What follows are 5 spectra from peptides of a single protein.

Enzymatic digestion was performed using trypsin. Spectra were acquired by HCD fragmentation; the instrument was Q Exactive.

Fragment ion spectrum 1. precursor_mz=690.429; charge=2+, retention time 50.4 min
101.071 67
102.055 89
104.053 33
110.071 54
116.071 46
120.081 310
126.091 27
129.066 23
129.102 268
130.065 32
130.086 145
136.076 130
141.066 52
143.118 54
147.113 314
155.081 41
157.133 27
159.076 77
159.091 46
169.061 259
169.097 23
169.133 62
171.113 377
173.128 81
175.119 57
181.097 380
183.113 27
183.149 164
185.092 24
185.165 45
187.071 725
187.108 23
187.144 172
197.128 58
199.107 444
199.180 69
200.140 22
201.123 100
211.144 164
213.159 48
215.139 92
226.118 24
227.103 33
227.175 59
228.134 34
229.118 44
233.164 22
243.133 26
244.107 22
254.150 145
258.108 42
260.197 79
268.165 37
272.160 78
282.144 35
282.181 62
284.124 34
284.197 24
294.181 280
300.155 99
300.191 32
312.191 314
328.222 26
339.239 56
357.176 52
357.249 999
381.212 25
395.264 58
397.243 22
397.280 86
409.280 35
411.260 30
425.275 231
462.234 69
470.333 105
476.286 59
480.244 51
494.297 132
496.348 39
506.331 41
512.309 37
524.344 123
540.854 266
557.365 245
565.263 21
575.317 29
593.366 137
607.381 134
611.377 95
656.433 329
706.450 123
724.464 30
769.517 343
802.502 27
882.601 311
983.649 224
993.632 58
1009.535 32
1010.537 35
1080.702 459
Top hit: EGIPTLLVSIPLK [near certain, 99%]
Annotated peaks:
102.055  a1
129.102  y1-H2O
130.086  y1-NH3
143.118  GI-CO internal
147.113  y1
159.076  a2
169.061  b2-H2O
169.097  VS-H2O internal
171.113  GI internal
173.128  SI-CO internal
181.097  PT-H2O internal
183.113  SI-H2O internal
183.149  IP-CO internal
185.165  LV-CO internal
187.071  b2
187.108  VS internal
187.144  TL-CO internal
197.128  TL-H2O internal
199.107  PT internal
199.180  LL-CO internal
201.123  SI internal
211.144  IP internal
213.159  LV internal
215.139  TL internal
227.175  LL internal
260.197  y2
268.165  GIP internal
272.160  a3
282.144  b3-H2O
282.181  LVS-H2O internal
294.181  IPT-H2O internal
300.155  b3
300.191  LVS internal
312.191  IPT internal
328.222  TLL internal
339.239  y3-H2O
357.249  y3
397.243  VSIP internal
411.260  SIPL internal
425.275  IPTL internal
470.333  y4
480.244  b5-H2O
524.344  PTLLV internal
540.854  y10(2+)
557.365  y5
611.377  PTLLVS internal
656.433  y6
769.517  y7
882.601  y8
983.649  y9
1080.702  y10

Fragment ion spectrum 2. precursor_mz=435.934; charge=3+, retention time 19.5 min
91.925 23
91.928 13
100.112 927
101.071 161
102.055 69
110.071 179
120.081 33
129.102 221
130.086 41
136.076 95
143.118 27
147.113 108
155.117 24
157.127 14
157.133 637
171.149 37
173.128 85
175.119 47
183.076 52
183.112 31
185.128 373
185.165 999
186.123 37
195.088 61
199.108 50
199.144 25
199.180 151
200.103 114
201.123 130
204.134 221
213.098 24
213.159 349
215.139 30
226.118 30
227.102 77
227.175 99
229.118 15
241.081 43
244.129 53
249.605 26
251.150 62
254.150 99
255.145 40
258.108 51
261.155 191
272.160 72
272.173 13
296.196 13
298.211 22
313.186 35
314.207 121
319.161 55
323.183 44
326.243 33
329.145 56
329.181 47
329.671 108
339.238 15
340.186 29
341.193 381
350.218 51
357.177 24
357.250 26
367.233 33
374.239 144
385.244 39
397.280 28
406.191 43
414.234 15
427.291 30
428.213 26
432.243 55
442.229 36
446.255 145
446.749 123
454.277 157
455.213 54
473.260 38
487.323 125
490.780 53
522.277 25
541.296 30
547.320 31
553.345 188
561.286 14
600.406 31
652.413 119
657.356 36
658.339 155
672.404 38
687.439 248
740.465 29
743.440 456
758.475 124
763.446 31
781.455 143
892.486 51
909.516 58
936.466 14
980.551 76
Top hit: VLLAQEVVIHGK [near certain, 99%]
Annotated peaks:
101.071  Q immonium
102.055  E immonium
110.071  H immonium
129.102  y1-H2O
130.086  y1-NH3
147.113  y1
185.165  a2
186.123  y2-H2O
204.134  y2
213.159  b2
298.211  LLA internal
313.186  LAQ internal
323.183  y3-H2O
326.243  b3
329.145  AQE internal
341.193  y3
350.218  VIH internal
357.177  QEV internal
397.280  b4
428.213  AQEV internal
442.229  LAQE internal
446.255  y8-H2O(2+)
446.749  y8-NH3(2+)
454.277  y4
490.780  y9(2+)
547.320  y10(2+)
553.345  y5
652.413  y6
763.446  y7-H2O
781.455  y7
892.486  y8-NH3
909.516  y8
980.551  y9

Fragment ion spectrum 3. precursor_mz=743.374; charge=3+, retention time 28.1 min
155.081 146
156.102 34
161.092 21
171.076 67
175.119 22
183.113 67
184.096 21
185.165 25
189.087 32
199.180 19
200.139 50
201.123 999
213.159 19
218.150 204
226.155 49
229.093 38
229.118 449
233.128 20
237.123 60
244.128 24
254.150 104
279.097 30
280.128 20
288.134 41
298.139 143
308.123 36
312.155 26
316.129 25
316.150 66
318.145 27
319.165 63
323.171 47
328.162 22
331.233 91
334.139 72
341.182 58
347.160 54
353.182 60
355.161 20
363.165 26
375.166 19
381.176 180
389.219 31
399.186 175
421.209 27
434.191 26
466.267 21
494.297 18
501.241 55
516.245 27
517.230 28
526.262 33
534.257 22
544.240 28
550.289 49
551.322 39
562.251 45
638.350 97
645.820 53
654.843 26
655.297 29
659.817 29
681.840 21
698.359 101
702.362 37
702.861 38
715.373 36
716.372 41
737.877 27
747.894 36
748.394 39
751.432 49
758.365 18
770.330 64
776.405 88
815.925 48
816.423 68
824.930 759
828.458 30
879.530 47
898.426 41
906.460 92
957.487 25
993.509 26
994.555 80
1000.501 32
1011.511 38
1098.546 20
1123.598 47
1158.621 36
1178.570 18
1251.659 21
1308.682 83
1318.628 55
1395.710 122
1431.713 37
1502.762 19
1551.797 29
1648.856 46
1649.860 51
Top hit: DLSTYPGVSGQEDKLSGYIAK [near certain, 99%]
Annotated peaks:
155.081  PG internal
161.092  ST-CO internal
171.076  ST-H2O internal
189.087  ST internal
200.139  y2-H2O
201.123  a2
218.150  y2
229.118  b2
244.128  DK internal
254.150  PGV internal
298.139  b3-H2O
308.123  SGY internal
316.150  b3
318.145  YPG internal
331.233  y3
341.182  PGVS internal
399.186  b4-H2O
421.209  LSGY internal
494.297  y4
526.262  PGVSGQ internal
551.322  y5
562.251  b5-H2O
638.350  y6
654.843  y12(2+)
698.359  y13(2+)
747.894  y14(2+)
748.394  y14(2+) 13C
751.432  y7
776.405  y15(2+)
815.925  y16-H2O(2+)
816.423  y16-NH3(2+)
824.930  y16(2+)
879.530  y8
906.460  y17(2+)
994.555  y9
1000.501  y19(2+)
1123.598  y10
1251.659  y11
1308.682  y12
1395.710  y13
1551.797  y15
1648.856  y16
1649.860  y16 13C
Probably co-isolated: NNVDTLITIPNDR (2+), giving y1 175.119, b2 229.093, b3 328.162, y4 501.241, y6 715.373, y7 828.458

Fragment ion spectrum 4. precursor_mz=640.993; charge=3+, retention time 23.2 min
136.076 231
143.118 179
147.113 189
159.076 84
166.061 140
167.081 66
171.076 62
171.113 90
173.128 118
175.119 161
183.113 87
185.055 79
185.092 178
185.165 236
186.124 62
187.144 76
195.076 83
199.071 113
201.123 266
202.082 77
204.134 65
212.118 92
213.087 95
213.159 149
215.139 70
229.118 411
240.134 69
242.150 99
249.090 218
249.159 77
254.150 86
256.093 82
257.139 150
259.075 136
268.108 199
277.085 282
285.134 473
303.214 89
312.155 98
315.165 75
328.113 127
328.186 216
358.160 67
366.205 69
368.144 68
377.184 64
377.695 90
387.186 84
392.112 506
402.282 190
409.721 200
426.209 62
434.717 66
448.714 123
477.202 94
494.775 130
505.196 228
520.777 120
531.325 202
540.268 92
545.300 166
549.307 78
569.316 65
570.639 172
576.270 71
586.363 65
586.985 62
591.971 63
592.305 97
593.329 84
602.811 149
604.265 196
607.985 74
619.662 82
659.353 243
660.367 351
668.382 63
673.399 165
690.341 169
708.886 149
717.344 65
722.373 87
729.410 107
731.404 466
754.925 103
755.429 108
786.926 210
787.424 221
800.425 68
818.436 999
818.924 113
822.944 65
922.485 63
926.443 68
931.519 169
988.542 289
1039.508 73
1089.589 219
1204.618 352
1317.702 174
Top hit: M(ox)EDLVIDTGLSAEEVRK [near certain, 99%]
Annotated peaks:
143.118  GL-CO internal
147.113  y1
159.076  TG internal
171.113  GL internal
173.128  LS-CO internal
183.113  LS-H2O internal
185.165  LV-CO internal
201.123  LS internal
213.087  b2-CH4SO
213.159  LV internal
229.118  DL internal
249.090  a2
259.075  b2-H2O
277.085  b2
303.214  y2
328.113  b3-CH4SO
328.186  DLV internal
358.160  EDL internal
366.205  y6(2+)
387.186  IDTG internal
392.112  b3
402.282  y3
409.721  y7(2+)
477.202  a4
494.775  y9(2+)
505.196  b4
531.325  y4
540.268  b5-CH4SO
545.300  y10(2+)
576.270  a5
602.811  y11(2+)
604.265  b5
619.662  prec-CH4SO(3+)
659.353  y12(2+)
660.367  y5
708.886  y13(2+)
717.344  b6
731.404  y6
800.425  y7-H2O
818.436  y7
822.944  y15(2+)
926.443  b9-CH4SO
931.519  y8
988.542  y9
1089.589  y10
1204.618  y11
1317.702  y12

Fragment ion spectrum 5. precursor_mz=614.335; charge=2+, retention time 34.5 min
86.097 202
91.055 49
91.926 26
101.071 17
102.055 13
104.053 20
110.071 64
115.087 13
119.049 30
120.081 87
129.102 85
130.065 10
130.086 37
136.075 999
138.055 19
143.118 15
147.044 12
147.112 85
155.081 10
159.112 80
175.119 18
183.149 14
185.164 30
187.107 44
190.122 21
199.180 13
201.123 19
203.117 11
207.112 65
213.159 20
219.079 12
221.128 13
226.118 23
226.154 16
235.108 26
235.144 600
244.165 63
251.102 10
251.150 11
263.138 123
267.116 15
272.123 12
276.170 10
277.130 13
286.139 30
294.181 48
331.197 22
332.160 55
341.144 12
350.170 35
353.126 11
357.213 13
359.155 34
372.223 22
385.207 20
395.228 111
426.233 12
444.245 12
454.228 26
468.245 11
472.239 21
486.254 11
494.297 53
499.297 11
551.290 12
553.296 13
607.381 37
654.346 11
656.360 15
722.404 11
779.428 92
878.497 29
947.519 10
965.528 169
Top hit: YVSVGDIVTFK [near certain, 99%]
Annotated peaks:
86.097  L/I immonium
120.081  F immonium
129.102  y1-H2O
130.086  y1-NH3
136.075  Y immonium
147.112  y1
159.112  VS-CO internal
185.164  IV-CO internal
187.107  VS internal
201.123  VT internal
213.159  IV internal
235.144  a2
263.138  b2
272.123  VGD internal
276.170  y2-H2O
286.139  GDI internal
294.181  y2
332.160  b3-H2O
350.170  b3
359.155  SVGD internal
385.207  VGDI internal
395.228  y3
494.297  y4
607.381  y5
722.404  y6
779.428  y7
878.497  y8
947.519  y9-H2O
965.528  y9

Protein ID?
Peptidase M42 family protein (Cthe_0607, A3DD13, Acetivibrio thermocellus).

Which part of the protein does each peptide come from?
DLSTYPGVSGQEDKLSGYIAK (9-29), VLLAQEVVIHGK (95-106), MEDLVIDTGLSAEEVRK (132-148), YVSVGDIVTFK (149-159), EGIPTLLVSIPLK (300-312).

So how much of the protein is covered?
They cover 74 of 349 residues (21%).